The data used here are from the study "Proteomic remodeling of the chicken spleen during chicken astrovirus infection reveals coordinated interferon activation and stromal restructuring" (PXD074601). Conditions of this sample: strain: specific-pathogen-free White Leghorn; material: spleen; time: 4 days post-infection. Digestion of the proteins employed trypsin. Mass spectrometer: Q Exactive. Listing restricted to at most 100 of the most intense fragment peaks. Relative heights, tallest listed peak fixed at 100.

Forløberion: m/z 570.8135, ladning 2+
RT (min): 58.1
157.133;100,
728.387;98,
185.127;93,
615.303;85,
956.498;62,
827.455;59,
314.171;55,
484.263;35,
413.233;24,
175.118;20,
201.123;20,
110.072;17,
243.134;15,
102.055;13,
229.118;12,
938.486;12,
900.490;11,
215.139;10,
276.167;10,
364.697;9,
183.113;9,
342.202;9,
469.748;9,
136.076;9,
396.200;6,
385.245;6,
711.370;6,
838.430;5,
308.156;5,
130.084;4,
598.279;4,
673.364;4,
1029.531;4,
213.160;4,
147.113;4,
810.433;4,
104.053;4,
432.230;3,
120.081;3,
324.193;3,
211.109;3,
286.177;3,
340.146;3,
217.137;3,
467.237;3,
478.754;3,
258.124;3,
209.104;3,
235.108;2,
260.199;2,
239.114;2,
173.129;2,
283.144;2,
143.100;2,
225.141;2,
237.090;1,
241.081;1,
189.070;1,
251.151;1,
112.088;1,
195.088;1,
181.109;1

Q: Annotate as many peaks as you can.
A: E immonium at 102.055, M immonium at 104.053, H immonium at 110.072, R-NH3 immonium at 112.088, a2 at 157.133, y1 at 175.118, internal AH-CO at 181.109, b2 at 185.127, internal EV-CO at 201.123, internal AH at 209.104, internal EV-H2O at 211.109, internal VI at 213.160, internal LE-CO at 215.139, internal EV at 229.118, internal HT at 239.114, internal LE at 243.134, y2 at 276.167, a3 at 286.177, y5^2+ at 308.156, b3 at 314.171, internal LEV-H2O at 324.193, internal MAH at 340.146, internal LEV at 342.202, y6^2+ at 364.697, y3-NH3 at 396.200, y4-NH3 at 467.237, y8-H2O^2+ at 469.748, y8^2+ at 478.754, y4 at 484.263, y5-NH3 at 598.279, y5 at 615.303, y7-NH3 at 810.433, y7 at 827.455, y8-H2O at 938.486, y8 at 956.498

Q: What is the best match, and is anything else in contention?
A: ALEVIMAHTR
Chance of being right: 99%

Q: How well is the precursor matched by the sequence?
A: The m/z calculates to 570.8133, so the error is +0.3 ppm.

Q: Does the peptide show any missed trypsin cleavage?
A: Count: 0.